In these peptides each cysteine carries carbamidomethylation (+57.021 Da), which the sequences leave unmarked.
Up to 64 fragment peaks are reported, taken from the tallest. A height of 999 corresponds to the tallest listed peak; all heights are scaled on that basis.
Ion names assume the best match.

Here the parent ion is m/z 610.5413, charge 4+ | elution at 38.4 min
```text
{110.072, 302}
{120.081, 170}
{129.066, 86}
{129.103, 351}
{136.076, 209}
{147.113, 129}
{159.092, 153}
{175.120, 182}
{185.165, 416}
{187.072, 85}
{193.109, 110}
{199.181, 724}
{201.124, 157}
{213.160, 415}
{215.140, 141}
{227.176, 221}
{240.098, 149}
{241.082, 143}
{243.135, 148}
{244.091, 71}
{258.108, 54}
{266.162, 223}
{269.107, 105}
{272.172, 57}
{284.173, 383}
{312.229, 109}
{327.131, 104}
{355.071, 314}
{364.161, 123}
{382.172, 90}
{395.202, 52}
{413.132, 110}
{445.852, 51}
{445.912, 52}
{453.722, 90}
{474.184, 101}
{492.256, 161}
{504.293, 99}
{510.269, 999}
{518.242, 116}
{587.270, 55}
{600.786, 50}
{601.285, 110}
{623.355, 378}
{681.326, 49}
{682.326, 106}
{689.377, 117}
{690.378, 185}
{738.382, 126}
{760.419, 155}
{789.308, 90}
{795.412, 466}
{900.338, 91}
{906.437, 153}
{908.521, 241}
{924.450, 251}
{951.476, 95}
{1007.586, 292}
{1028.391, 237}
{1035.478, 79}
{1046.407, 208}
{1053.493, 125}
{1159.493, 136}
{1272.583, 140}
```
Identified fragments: y1 147.113; y2 284.173; y4 510.269; y5 623.355; y6 738.382; y7 795.412; y8 924.450; y9 1053.493; b2 227.176; b10 1272.583; y1-H2O 129.103; y2-H2O 266.162; y3-H2O 395.202; y4-H2O 492.256; y8-H2O 906.437; y8-H2O++ 453.722; y9-H2O 1035.478; y9-H2O++ 518.242; a2 199.181; int(EG) 187.072; int(LE-CO) 215.140; int(EQ-H2O) 240.098; int(LE) 243.135; int(EQ) 258.108; int(PEH) 364.161; int(KDDD) 474.184; imm. H 110.072; imm. W 159.092
Match: LLEQWEKDDDIEEGDLPEHK isolated at M+1
Estimated probability: 90%
Runners-up: none close
Formula: C106H160N26O40 | Monoisotopic mass: 2437.1285 Da | Share of listed intensity explained: 55% | Cleavages seen: 10 of 19 | Source protein: LRP chaperone MESD (MESD, Q14696) | Position in protein: 66-85 | Taxon: Homo sapiens | Precursor neutral mass: 2438.136 Da (M+1 peak) | Order taken from the database: E3-D10, P17-E18

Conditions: Taxonomy: Homo sapiens. The enzyme used for digestion was trypsin. Fragmentation used: HCD.